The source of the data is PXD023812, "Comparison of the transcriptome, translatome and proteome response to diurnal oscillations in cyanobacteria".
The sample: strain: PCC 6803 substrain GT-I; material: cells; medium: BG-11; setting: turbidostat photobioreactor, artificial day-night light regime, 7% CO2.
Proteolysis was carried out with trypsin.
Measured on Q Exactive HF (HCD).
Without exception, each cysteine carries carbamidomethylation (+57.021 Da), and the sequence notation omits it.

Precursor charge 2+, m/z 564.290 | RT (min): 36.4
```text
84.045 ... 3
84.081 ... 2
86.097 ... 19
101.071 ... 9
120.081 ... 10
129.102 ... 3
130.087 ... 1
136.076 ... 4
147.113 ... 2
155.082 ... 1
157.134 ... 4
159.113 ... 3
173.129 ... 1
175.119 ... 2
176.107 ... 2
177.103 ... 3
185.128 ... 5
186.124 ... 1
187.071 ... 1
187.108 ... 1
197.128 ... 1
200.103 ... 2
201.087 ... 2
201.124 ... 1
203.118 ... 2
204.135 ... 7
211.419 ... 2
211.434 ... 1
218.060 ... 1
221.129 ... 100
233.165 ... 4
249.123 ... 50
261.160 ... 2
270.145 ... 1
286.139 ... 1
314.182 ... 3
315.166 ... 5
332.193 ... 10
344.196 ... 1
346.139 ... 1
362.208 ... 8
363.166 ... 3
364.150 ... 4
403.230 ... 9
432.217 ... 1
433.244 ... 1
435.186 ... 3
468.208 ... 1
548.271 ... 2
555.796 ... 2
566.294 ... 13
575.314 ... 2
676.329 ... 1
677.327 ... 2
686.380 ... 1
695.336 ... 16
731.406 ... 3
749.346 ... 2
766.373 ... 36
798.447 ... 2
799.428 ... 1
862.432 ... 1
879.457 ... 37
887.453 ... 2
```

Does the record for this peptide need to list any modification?
The answer is no.

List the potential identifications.
TFLAEYAQGK, 99%

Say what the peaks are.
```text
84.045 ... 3 immonium E-H2O
84.081 ... 2 immonium K-NH3
86.097 ... 19 immonium L/I
101.071 ... 9 immonium Q
120.081 ... 10 immonium F
129.102 ... 3 y1-H2O
130.087 ... 1 y1-NH3
136.076 ... 4 immonium Y
147.113 ... 2 y1
155.082 ... 1 unassigned
157.134 ... 4 int. LA-CO
159.113 ... 3 unassigned
173.129 ... 1 unassigned
175.119 ... 2 unassigned
176.107 ... 2 unassigned
177.103 ... 3 unassigned
185.128 ... 5 int. LA
186.124 ... 1 y2-H2O
187.071 ... 1 unassigned
187.108 ... 1 y2-NH3
197.128 ... 1 unassigned
200.103 ... 2 int. AQ
201.087 ... 2 int. AE
201.124 ... 1 unassigned
203.118 ... 2 unassigned
204.135 ... 7 y2
211.419 ... 2 unassigned
211.434 ... 1 unassigned
218.060 ... 1 unassigned
221.129 ... 100 a2
233.165 ... 4 int. FL-CO
249.123 ... 50 b2
261.160 ... 2 int. FL
270.145 ... 1 unassigned
286.139 ... 1 unassigned
314.182 ... 3 y3-H2O
315.166 ... 5 y3-NH3
332.193 ... 10 y3
344.196 ... 1 b3-H2O
346.139 ... 1 int. AEY-H2O
362.208 ... 8 b3
363.166 ... 3 int. YAQ
364.150 ... 4 int. AEY
403.230 ... 9 y4
432.217 ... 1 unassigned
433.244 ... 1 b4
435.186 ... 3 int. AEYA
468.208 ... 1 unassigned
548.271 ... 2 unassigned
555.796 ... 2 unassigned
566.294 ... 13 y5
575.314 ... 2 unassigned
676.329 ... 1 unassigned
677.327 ... 2 y6-H2O
686.380 ... 1 unassigned
695.336 ... 16 y6
731.406 ... 3 unassigned
749.346 ... 2 y7-NH3
766.373 ... 36 y7
798.447 ... 2 unassigned
799.428 ... 1 unassigned
862.432 ... 1 y8-NH3
879.457 ... 37 y8
887.453 ... 2 unassigned
```

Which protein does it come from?
Serine/threonine-protein kinase B (spkB, P74297), residues 439 to 448.

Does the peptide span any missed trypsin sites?
None were missed.

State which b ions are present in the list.
b2, b3 and b4.